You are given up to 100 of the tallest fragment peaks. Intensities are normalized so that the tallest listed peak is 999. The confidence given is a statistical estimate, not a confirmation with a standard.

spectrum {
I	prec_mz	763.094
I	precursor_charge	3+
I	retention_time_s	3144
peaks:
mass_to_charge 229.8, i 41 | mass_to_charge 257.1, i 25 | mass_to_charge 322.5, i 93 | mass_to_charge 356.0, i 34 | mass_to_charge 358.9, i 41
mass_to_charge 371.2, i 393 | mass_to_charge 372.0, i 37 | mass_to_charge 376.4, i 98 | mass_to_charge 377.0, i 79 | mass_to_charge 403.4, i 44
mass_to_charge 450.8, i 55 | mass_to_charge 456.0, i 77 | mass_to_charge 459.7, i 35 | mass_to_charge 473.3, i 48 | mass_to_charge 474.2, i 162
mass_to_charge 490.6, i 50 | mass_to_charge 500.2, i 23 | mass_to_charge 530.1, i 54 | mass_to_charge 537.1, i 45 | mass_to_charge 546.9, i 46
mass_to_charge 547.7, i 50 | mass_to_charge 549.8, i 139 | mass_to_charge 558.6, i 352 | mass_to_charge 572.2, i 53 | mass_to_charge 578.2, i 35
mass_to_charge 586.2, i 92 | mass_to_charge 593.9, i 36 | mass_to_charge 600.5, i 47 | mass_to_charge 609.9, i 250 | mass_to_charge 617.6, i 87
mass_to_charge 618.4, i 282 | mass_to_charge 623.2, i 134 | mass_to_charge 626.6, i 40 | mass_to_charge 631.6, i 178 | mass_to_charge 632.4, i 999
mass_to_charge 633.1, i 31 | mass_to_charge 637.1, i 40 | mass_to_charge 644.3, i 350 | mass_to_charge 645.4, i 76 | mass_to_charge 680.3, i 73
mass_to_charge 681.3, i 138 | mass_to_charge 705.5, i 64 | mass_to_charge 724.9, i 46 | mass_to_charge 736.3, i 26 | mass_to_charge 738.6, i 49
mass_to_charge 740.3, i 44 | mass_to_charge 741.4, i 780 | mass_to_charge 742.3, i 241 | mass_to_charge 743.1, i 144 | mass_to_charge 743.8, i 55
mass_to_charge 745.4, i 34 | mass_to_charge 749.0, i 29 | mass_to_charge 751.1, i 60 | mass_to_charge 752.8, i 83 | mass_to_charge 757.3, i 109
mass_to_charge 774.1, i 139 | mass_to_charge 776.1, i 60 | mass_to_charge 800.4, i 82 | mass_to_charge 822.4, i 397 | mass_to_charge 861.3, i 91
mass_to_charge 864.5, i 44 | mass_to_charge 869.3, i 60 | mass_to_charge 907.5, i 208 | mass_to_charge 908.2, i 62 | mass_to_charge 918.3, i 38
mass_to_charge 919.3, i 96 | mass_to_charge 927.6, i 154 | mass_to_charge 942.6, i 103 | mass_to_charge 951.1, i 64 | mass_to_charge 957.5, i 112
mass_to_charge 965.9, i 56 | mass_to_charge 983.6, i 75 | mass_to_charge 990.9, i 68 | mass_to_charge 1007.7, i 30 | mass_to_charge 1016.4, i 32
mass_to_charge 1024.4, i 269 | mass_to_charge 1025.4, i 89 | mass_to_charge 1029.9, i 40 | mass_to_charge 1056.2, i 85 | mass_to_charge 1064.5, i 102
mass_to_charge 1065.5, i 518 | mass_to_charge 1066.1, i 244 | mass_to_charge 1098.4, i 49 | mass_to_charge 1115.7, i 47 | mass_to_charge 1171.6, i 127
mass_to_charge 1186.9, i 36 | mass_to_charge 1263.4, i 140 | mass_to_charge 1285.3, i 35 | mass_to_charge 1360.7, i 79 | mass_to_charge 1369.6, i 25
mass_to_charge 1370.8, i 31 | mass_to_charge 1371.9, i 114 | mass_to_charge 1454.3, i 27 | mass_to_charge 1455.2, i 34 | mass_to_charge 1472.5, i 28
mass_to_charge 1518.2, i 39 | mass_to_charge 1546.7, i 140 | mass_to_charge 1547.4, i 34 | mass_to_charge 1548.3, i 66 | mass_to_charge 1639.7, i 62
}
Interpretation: [TMT6plex]-EDSK[TMT6plex]PTFPWPPGNK[TMT6plex]
Probability: 0.99
Monoisotopic mass: 2286.2617 Da; Matched intensity: 51%; Bond coverage: 8 of 13; Protein: FYN-binding protein 1 (FYB1, O15117); Position in protein: 123-136; Precursor neutral mass: 2286.260 Da; Residues the ladder does not order: E1-D2, S3-K4, P5-T6, P11-N13
Peak labels:
  371.2 y(5)++
  376.4 y(1)
  459.7 b(4)++
  473.3 y(2)-NH3
  474.2 b(2)
  558.6 b(6)++
  586.2 y(8)++
  623.2 b(7)-H2O++
  632.4 b(7)++
  644.3 y(4)
  645.4 y(4) M+1
  681.3 b(8)++
  741.4 y(5)
  742.3 y(5) M+1
  757.3 precursor-H2O+++
  774.1 b(9)++
  822.4 b(10)++
  907.5 y(12)++
  927.6 y(6)
  1024.4 y(7)
  1025.4 y(7) M+1
  1171.6 y(8)
  1360.7 b(8)
  1369.6 y(10)
  1546.7 b(9)

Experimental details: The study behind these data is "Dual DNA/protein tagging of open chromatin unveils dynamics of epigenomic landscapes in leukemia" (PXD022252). Source species: Homo sapiens. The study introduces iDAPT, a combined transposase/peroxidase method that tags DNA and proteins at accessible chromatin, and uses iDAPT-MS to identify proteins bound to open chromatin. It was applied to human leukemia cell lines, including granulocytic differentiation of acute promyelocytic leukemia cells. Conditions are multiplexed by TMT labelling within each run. Recorded for this sample: material: nuclear lysate; extract: streptavidin enrichment of biotin-tagged chromatin proteins. The proteins underwent trypsin digestion. Setup: LTQ Orbitrap, CID. Fragment masses are of low resolution, good to about 0.5 m/z.